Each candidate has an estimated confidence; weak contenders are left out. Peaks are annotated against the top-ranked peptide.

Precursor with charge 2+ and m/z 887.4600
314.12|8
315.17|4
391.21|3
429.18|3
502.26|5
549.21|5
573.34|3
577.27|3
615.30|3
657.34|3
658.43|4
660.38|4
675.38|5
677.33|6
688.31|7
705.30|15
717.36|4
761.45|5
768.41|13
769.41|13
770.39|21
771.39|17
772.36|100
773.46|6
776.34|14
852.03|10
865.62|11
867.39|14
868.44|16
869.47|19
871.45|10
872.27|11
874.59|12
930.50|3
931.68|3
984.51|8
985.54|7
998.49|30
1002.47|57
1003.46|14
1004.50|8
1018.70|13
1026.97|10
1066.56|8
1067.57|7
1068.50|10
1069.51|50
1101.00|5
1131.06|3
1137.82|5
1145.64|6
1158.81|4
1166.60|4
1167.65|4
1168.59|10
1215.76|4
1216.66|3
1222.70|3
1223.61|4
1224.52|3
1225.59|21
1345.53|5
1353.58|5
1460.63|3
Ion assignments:
y2 +ER[+10.0083]	314.12
y3 +D	429.18
y5 +FV	675.38
y6 +P	772.36
y8 +LL	998.49
y9 +A	1069.51
y10 +V	1168.59
y11 +G	1225.59
y12 +Q	1353.58
y13^2 +W	770.39
b4	549.21
b6 +GV	705.30
b7 +A	776.34
b9 +LL	1002.47
b12 +PFV	1345.53
b13 +D	1460.63
y5-H2O	657.34
y7-H2O	867.39
y7-NH3	868.44
b6-NH3	688.31
b8-H2O	871.45
b9-H2O	984.51
y6 iso1	773.46
b9 iso1	1003.46
Rank 1: YAWQGVALLPFVDER[+10.0083], 99%
Elemental formula: C78[13C]6H122N16[15N]4O22 | Monoisotopic mass: 1772.9125 Da | Error: -4.0 ppm | Intensity explained: 62% | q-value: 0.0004 | Protein: 5'-3' exoribonuclease 2 (XRN2, Q9H0D6) | Position in protein: 642-656 | Observed mass: 1772.905 Da | Stretches of unproven order: Y1-A2, F11-V12, E14-R15

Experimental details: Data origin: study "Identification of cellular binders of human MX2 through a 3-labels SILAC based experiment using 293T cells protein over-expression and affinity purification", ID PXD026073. The analysed material came from Homo sapiens. Recorded for this sample: strain: 293T; material: cell lysate; extract: streptavidin affinity purification. Digestion was done with trypsin. These spectra were measured on LTQ Orbitrap Velos. MS2 resolution: low (0.5 m/z tolerance).